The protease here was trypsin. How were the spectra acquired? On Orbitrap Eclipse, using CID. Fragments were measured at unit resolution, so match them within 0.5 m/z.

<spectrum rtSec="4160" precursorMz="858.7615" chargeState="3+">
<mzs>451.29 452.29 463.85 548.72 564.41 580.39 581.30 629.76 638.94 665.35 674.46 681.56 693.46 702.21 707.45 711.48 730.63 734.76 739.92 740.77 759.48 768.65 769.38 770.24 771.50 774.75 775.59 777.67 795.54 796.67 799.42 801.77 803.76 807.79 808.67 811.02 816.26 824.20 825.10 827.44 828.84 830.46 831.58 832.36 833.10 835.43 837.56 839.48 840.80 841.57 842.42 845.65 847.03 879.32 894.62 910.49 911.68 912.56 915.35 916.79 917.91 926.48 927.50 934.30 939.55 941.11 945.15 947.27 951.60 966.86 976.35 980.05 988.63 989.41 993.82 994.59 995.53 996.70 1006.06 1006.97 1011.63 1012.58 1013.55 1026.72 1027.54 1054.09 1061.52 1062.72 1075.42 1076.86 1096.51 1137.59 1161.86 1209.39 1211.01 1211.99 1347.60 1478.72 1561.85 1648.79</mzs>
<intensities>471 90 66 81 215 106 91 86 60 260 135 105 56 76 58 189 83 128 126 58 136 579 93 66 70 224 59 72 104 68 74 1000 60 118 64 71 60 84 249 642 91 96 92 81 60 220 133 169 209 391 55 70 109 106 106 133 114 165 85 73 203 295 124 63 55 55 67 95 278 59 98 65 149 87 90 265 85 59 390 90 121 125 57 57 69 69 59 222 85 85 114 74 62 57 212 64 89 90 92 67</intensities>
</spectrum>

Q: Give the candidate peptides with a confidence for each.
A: [TMTpro]-FGDYQC[Carbamidomethyl]NSAMGISQM[Oxidation]LK[TMTpro] - near certain

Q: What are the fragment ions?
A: y1 (451.29) | y2 (564.41) | y3 (711.48) | y4 (839.48) | y5 (926.48) | y5^2 (463.85) | y7 (1096.51) | y12^2 (830.46) | y13^2 (894.62) | b5 (915.35) | b6 (1075.42) | b8^2 (638.94) | b9 (1347.60) | b9^2 (674.46) | b10 (1478.72) | b10^2 (739.92) | b11^2 (768.65) | b12 (1648.79) | b12^2 (825.10) | b15^2 (1006.06) | b16^2 (1062.72) | b4-H2O (769.38) | b8-H2O^2 (629.76) | b9-H2O^2 (665.35) | y5+i (927.50)

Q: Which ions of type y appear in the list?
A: y1, y2, y3, y4, y5, y7, y12 and y13.

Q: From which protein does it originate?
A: Arginine--tRNA ligase, cytoplasmic (RARS1, P54136), residues 110 to 126.

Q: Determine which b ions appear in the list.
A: b5, b6, b8, b9, b10, b11, b12, b15 and b16.

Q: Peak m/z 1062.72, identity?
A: That peak, m/z 1062.72, is b16^2: the first 16 residues (FGDYQCNSAMGISQML), charge 2+.